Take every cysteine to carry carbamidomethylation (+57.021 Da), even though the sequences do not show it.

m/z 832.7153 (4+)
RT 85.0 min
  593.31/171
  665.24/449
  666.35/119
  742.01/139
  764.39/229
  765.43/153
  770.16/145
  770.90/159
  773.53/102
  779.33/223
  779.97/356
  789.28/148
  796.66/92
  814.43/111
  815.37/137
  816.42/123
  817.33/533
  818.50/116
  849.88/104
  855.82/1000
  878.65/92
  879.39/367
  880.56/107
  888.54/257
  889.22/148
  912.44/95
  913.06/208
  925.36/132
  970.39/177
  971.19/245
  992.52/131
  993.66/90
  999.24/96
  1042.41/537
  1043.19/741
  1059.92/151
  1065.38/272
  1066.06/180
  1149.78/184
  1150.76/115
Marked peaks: [(855.82, "b23^3+"), (1042.41, "y19^2+"), (817.33, "b22^3+"), (665.24, "y6"), (879.39, "y8"), (1065.38, "y29^3+"), (764.39, "y7"), (1149.78, "y21^2+"), (970.39, "b17^2+"), (593.31, "b5"), (925.36, "y17^2+"), (992.52, "y9"), (666.35, "y6 M+1"), (880.56, "y8 M+1"), (999.24, "b18^2+"), (993.66, "y9 M+1")]
Best candidate: K[+6.0201]TDELPQLVTLPHPNLHGPEILDVPSTVQK[+6.0201] 0.99
PTMs: a heavy SILAC label on K1 and a heavy SILAC label on K30 | Molecular formula: C137[13C]12H243N39O46 | Calculated mass: 3326.8277 Da | Error: +1.3 ppm | Backbone bonds with an ion: 11 of 29 | Measured neutral mass: 3326.832 Da | Order taken from the database: T2-L5, P6-V9, T10-L11, P12-H13, P14-H17, P19-I21, P25-K30

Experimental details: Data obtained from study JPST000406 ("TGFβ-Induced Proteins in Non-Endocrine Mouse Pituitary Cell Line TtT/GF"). Sampled organism(s): Mus musculus. The sample: strain: TtT/GF; material: cultured cells; silac mix: vehicle (light) and TGFβ (heavy); fraction: fraction 8. Cleavage enzyme: trypsin. The experiment used LTQ Orbitrap as its mass spectrometer. Fragment m/z values are accurate only to about 0.5.